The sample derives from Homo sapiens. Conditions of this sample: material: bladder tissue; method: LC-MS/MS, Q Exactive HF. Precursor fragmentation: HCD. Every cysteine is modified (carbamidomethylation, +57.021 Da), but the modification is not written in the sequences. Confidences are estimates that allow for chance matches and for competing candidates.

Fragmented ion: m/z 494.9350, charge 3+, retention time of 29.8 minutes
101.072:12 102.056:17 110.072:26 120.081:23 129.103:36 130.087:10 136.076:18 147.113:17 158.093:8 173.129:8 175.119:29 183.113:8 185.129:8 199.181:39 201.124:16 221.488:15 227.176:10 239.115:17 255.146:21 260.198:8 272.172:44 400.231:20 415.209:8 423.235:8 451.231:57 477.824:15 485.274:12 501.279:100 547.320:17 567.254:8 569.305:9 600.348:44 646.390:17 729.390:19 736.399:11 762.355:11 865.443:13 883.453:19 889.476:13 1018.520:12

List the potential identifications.
* LLTHSTTEVTQPR (high)

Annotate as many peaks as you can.
- imm Q, 101.07
- imm E, 102.06
- imm H, 110.07
- y1-NH3, 158.09
- int VT-CO, 173.13
- y1, 175.12
- int VT-H2O, 183.11
- a2, 199.18
- int VT, 201.12
- b2, 227.18
- int TH, 239.12
- y2-NH3, 255.15
- y2, 272.17
- y3, 400.23
- y4, 501.28
- y5, 600.35
- y6, 729.39
- b7-H2O, 736.40
- b8-H2O, 865.44
- b8, 883.45
- y9, 1018.52

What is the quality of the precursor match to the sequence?
theoretical_mz=494.9352; error=-0.4 ppm.

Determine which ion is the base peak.
The peak at m/z 501.279 is the ion y4, which here means the last 4 residues (TQPR), charge 1+.